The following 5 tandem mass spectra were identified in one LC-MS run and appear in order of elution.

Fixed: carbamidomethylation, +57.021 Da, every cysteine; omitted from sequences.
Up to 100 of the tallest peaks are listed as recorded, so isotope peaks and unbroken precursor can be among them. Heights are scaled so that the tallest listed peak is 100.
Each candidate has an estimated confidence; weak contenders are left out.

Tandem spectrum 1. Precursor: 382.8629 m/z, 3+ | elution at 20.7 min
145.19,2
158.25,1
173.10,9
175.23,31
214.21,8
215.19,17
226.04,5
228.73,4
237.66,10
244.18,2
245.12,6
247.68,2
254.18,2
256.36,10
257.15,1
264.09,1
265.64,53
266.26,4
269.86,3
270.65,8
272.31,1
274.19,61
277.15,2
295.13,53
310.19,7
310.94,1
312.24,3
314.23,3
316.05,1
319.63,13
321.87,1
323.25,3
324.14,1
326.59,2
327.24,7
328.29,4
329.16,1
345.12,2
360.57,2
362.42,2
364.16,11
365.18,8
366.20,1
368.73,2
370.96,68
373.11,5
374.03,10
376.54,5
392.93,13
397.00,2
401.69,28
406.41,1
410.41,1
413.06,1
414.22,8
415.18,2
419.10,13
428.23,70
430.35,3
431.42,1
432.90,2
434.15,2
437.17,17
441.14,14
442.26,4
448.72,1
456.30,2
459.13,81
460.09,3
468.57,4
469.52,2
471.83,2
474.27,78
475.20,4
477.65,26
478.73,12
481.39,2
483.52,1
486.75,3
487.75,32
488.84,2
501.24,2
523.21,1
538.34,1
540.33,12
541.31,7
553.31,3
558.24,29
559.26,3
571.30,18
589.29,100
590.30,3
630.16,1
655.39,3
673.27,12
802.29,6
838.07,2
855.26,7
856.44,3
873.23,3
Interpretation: ATATNVDEAVR
How sure: almost certain, 99%
Formula: C46H79N15O19
Monoisotopic mass: 1145.5677 Da
Precursor error: -0.7 ppm
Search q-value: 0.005
Assignments: 175.23 y1 | 274.19 y2 | 474.27 y4 | 237.66 y4(2+) | 589.29 y5 | 295.13 y5(2+) | 487.75 y9(2+) | 173.10 b2 | 244.18 b3 | 459.13 b5 | 558.24 b6 | 673.27 b7 | 437.17 b9(2+) | 486.75 b10(2+) | 456.30 y4-H2O | 571.30 y5-H2O | 540.33 b6-H2O | 428.23 b9-H2O(2+) | 477.65 b10-H2O(2+) | 392.93 y7-H2O(2+) or b8-H2O(2+) | 401.69 y7(2+) or b8(2+) | 460.09 b5 iso1 | 475.20 y4 iso1 | 559.26 b6 iso1 | 590.30 y5 iso1

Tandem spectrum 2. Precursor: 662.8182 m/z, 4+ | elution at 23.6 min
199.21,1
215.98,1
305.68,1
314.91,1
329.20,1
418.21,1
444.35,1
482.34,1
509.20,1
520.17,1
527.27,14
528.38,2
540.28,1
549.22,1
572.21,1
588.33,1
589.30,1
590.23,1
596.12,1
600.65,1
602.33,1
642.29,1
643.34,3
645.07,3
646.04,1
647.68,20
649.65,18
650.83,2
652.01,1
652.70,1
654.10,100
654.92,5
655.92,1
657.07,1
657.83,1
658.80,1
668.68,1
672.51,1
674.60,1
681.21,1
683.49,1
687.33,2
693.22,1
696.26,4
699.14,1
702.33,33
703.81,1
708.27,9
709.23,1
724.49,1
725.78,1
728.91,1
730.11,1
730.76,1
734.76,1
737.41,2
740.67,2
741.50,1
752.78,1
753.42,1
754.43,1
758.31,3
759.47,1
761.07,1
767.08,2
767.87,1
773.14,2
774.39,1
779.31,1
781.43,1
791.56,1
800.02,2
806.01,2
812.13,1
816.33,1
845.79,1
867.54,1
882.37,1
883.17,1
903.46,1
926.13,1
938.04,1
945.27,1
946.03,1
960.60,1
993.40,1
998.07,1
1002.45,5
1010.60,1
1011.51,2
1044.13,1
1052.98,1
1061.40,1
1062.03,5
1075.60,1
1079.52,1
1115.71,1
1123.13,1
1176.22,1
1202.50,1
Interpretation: SQVQESVSNDTMVKPDSSTTPTPGR
How sure: highly likely, 90%
Formula: C107H178N32O44S
Monoisotopic mass: 2647.2395 Da
Precursor error: +1.6 ppm
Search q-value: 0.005
Assignments: 527.27 y5 | 758.31 b7 | 654.10 b12(2+) | 645.07 b12-H2O(2+) | 528.38 y5 iso1 | 759.47 b7 iso1

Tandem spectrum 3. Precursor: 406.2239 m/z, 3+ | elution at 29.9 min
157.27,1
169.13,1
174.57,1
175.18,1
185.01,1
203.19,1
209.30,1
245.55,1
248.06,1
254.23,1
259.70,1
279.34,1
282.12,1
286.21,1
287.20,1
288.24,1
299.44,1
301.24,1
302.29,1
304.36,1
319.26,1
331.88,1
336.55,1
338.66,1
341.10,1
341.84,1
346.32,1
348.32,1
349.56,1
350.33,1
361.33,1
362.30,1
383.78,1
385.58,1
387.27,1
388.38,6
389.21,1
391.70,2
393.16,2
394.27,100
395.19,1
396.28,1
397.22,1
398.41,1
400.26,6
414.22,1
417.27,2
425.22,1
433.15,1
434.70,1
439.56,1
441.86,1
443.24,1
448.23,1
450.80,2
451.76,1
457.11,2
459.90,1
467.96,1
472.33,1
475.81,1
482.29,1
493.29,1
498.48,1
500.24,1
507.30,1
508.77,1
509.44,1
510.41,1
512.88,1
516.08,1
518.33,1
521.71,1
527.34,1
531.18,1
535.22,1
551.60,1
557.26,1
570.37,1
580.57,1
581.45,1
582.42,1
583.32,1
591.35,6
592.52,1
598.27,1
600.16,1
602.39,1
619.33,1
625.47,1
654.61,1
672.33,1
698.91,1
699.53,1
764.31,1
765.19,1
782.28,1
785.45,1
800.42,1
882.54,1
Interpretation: QGIDLATTLER
How sure: highly likely, 90%
Formula: C51H89N15O19
Monoisotopic mass: 1215.6459 Da
Precursor error: +3.2 ppm
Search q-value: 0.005
Assignments: 391.70 b8-H2O(2+)

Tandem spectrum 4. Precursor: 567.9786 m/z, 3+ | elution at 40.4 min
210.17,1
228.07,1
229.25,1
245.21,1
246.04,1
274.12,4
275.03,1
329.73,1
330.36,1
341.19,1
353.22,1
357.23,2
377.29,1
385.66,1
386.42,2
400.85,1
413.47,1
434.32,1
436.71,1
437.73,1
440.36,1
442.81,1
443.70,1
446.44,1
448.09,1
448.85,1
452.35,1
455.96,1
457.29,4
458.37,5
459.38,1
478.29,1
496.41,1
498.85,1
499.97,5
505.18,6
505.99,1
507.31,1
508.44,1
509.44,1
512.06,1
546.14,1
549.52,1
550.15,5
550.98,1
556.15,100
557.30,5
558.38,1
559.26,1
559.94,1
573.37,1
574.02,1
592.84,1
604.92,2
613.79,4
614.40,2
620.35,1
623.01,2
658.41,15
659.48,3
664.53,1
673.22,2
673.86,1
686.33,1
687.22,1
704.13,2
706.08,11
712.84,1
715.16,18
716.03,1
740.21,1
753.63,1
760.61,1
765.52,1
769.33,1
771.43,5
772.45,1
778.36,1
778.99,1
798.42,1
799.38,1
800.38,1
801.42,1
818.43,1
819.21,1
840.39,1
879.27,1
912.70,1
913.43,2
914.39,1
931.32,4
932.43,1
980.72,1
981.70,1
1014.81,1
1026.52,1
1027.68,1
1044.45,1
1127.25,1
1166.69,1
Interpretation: DGTPFWNLLTVTPIK
How sure: almost certain, 99%
Formula: C81H124N18O22
Monoisotopic mass: 1700.9138 Da
Precursor error: +0.1 ppm
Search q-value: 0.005
Assignments: 458.37 y4 | 658.41 y6 | 771.43 y7 | 499.97 y9(2+) | 715.16 y12(2+) | 274.12 b3 | 931.32 b8 | 623.01 b11(2+) | 706.08 y12-H2O(2+) | 913.43 b8-H2O | 457.29 b8-H2O(2+) | 613.79 b11-H2O(2+) | 459.38 y4 iso1 | 659.48 y6 iso1 | 772.45 y7 iso1 | 914.39 b8-H2O iso1 | 932.43 b8 iso1

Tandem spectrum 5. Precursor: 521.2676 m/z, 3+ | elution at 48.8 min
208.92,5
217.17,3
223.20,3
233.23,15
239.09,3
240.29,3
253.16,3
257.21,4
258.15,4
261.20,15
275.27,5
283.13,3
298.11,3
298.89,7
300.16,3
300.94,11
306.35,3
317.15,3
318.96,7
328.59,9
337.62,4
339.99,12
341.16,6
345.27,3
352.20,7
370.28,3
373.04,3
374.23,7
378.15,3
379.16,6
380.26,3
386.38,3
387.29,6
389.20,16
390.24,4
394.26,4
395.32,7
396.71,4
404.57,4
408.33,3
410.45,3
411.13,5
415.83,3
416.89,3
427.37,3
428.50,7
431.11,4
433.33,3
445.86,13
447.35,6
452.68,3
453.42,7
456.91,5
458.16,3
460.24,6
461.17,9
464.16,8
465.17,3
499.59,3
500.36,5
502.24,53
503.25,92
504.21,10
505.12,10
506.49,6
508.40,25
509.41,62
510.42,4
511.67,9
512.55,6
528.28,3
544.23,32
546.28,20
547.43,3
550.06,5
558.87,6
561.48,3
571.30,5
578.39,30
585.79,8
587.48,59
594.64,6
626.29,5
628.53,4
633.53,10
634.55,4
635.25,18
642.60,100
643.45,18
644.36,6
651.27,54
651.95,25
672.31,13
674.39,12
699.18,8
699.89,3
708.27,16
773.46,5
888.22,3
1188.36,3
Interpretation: FLQGPETDQATVQK
How sure: almost certain, 99%
Formula: C68H108N18O24
Monoisotopic mass: 1560.7784 Da
Precursor error: +1.7 ppm
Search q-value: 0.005
Assignments: 374.23 y3 | 546.28 y5 | 674.39 y6 | 395.32 y7(2+) | 445.86 y8(2+) | 558.87 y10(2+) | 587.48 y11(2+) | 651.27 y12(2+) | 261.20 b2 | 389.20 b3 | 672.31 b6 | 773.46 b7 | 544.23 b10(2+) | 258.15 y2-NH3 | 528.28 y5-H2O | 578.39 y11-H2O(2+) | 635.25 b12-H2O(2+) | 233.23 a2 | 708.27 b13(2+) or y13(2+) | 390.24 b3 iso1 | 547.43 y5 iso1

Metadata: Sample source (organism): Arabidopsis thaliana. Sample details: material: recombinant phototropin2 protein. Protease: trypsin. The fragmentation method was CID, and the measurements were made on LTQ Orbitrap. MS2 resolution: low (0.5 m/z tolerance).